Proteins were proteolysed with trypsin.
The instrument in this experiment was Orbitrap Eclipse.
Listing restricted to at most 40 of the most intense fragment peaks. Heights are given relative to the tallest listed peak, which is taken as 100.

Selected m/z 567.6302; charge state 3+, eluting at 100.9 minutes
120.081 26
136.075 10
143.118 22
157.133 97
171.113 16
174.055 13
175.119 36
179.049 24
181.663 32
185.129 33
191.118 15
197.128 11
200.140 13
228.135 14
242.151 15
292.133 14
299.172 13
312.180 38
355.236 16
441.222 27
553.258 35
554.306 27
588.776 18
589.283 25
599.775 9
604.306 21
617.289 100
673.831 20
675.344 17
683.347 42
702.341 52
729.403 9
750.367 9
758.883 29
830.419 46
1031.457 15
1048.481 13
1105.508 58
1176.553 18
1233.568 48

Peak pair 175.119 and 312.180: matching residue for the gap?
The distance between the peaks is 137.061, which fits the residue mass of histidine (H), 137.059.

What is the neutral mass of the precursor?
First m/z − 1.00728, then × 3: 1699.869 Da.

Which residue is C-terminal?
The residue is arginine (R).

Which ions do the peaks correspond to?
617.289 is y10^2, 157.133 is a2, 1105.508 is y8, 702.341 is y12^2, 1233.568 is y10, 830.419 is y6, 683.347 is y5, 312.180 is y2, 175.119 is y1, 553.258 is y8^2, 185.129 is b2, 758.883 is y13^2, 554.306 is y4, 441.222 is y3, 120.081 is Imm-F, 589.283 is y9^2 M+1, 143.118 is int. LG-CO, 673.831 is y11^2, 1176.553 is y9, 588.776 is y9^2, 355.236 is b4, 171.113 is int. LG, 242.151 is int. IGA, 1031.457 is y7-NH3, 228.135 is int. GIG, 1048.481 is y7, 299.172 is int. GIGA, 750.367 is y13-NH3^2

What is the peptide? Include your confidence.
AILGIGAGW(+31.99)FELEHR (0.90)